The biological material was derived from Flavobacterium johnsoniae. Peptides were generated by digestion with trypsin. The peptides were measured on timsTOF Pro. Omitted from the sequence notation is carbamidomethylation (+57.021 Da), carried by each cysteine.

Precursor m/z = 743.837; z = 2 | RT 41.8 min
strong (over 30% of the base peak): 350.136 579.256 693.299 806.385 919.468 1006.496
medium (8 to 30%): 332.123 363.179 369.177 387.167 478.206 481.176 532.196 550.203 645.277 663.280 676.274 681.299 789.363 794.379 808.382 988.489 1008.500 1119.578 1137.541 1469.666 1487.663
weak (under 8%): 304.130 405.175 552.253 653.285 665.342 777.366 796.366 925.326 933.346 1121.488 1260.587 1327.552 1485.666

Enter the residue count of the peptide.
13 residues in total.

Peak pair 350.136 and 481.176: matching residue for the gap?
The gap amounts to 131.040; the matching residue is methionine (M) at residue mass 131.040.

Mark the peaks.
mz,ion
363.179,y(3) +MGR
478.206,y(4) +D
579.256,y(5) +T
693.299,y(6) +N
806.385,y(7) +L
919.468,y(8) +L
1006.496,y(9) +S
1137.541,y(10) +M
350.136,b(3) +EGY
481.176,b(4) +M
681.299,b(6) +SL
794.379,b(7) +L
676.274,y(6)-NH3
789.363,y(7)-NH3
988.489,y(9)-H2O
332.123,b(3)-H2O
550.203,b(5)-H2O
663.280,b(6)-H2O

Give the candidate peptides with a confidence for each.
EGYMSLLNTDMGR
Match probability: 99%